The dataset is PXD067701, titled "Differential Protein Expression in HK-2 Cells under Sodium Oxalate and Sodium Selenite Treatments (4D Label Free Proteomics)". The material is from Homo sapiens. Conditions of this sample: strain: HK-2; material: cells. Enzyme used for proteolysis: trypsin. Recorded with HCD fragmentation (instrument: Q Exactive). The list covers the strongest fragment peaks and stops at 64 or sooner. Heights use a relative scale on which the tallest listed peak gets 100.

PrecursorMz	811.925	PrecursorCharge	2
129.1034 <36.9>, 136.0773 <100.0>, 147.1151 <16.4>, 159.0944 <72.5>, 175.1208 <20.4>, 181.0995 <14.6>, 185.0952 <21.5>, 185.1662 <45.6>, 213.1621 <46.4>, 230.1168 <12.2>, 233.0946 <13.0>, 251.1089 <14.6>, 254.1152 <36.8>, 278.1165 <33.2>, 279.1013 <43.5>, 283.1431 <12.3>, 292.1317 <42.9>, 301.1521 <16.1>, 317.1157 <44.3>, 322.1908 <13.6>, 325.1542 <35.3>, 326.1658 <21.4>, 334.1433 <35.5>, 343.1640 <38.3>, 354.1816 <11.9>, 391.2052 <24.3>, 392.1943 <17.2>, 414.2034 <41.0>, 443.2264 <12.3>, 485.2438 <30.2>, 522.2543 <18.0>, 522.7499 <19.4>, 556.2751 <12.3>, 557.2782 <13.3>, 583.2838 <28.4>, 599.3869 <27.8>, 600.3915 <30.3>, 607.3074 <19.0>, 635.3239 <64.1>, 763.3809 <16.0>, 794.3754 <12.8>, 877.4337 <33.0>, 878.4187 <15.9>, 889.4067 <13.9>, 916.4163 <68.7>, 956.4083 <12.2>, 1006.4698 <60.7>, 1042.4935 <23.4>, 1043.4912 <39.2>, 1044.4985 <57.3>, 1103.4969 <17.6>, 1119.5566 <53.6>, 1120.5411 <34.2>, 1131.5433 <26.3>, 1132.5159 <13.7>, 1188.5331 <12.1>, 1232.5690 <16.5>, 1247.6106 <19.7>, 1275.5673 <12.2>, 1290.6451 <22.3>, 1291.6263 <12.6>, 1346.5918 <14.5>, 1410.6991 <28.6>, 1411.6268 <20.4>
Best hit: IVYQLENQPSEFR [very high, 99%]
Modifications: none; Chemical formula: C73H111N19O23; Monoisotopic mass: 1621.8100 Da; Explained intensity: 28%; Backbone bonds with an ion: 9 of 12; From protein: mRNA export factor RAE1 (RAE1, P78406); Protein's organism: Homo sapiens; Precursor neutral mass: 1621.835 Da; Termini: one end was not made by the enzyme; Stretches of unproven order: I1-V2, P9-E11
Ions assigned:
mz,ion
136.0773,imm. Y
175.1208,y1
185.1662,a2
213.1621,b2
322.1908,y2
485.2438,internal-QLEN
635.3239,y5
763.3809,y6
877.4337,y7
1006.4698,y8
1119.5566,y9
1247.6106,y10